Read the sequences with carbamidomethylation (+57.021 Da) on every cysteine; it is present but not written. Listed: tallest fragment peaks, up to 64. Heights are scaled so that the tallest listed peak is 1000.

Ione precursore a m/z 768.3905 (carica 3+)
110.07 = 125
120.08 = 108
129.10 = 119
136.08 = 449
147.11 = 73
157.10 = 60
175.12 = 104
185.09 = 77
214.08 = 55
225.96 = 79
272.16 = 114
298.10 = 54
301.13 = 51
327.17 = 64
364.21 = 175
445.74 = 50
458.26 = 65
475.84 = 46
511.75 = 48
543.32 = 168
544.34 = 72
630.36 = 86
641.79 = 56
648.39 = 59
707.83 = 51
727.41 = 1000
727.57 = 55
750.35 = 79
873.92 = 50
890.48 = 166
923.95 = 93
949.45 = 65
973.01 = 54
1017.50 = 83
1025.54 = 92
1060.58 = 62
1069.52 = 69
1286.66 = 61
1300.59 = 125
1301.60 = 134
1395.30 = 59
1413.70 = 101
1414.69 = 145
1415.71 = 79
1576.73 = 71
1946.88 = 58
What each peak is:
  175.12 y1 +R
  543.32 y5
  272.16 y5++
  630.36 y6 +S
  727.41 y7 +P
  364.21 y7++
  890.48 y8 +Y
  445.74 y8++
  1060.58 y10 +GL
  1286.66 y12 +PE
  873.92 y15++ +YHC
  458.26 b5
  1017.50 b9
  1300.59 b12 +PEG
  1413.70 b13 +L
  1576.73 b14 +Y
  214.08 b3-H2O
  327.17 b4-H2O
  641.79 b12-H2O++
  157.10 int PS-CO
  185.09 int PS
  301.13 int YH
  110.07 imm(H)
  136.08 imm(Y)
  1301.60 b12 13C
Proposed sequence: SGSLLVYHCPEGLYPSPALSR
Assignment confidence: 99%
Alternatives: none
Formula: C103H159N27O31S; Calculated monoisotopic mass: 2302.1416 Da; Error: +3.5 ppm; Cleavages seen: 10 of 20; Observed mass: 2302.150 Da

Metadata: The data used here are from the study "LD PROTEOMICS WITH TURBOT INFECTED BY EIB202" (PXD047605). This sample is of Scophthalmus maximus origin. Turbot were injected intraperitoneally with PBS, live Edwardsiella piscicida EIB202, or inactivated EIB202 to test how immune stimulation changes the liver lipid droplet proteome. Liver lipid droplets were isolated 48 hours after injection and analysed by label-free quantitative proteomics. Sample details: material: liver lipid droplets; time: 48 hours post-injection; treatment: PBS injection (control). For digestion, trypsin was used. Spectra were acquired by HCD fragmentation; the instrument was Q Exactive HF.